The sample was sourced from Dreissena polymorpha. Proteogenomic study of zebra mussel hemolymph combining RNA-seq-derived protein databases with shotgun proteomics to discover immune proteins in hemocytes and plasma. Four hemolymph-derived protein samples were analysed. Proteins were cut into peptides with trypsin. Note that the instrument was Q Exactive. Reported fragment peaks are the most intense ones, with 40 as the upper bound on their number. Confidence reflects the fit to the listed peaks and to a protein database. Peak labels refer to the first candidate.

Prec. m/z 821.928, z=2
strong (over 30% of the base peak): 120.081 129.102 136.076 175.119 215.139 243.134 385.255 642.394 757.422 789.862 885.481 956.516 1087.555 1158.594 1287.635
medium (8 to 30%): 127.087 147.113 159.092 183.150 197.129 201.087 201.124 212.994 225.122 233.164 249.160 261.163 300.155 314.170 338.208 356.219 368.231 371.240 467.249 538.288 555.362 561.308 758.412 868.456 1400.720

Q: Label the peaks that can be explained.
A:
| m/z | ion |
|---|---|
| 385.255 | y(3) |
| 243.134 | b(2) |
| 956.516 | y(9) |
| 1158.594 | y(11) |
| 1087.555 | y(10) |
| 215.139 | a(2) |
| 175.119 | y(1) |
| 642.394 | y(6) |
| 885.481 | y(8) |
| 1287.635 | y(12) |
| 757.422 | y(7) |
| 314.170 | internal LEA |
| 338.208 | b(3)-H2O |
| 368.231 | y(3)-NH3 |
| 1400.720 | y(13) |
| 356.219 | b(3) |
| 225.122 | b(2)-H2O |
| 467.249 | b(4)-H2O |
| 538.288 | b(5)-H2O |
| 868.456 | y(8)-NH3 |
| 201.087 | internal EA |
| 555.362 | y(5) |

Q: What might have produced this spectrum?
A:
* ELLEAMAQDSGIPLR (confidence 99%)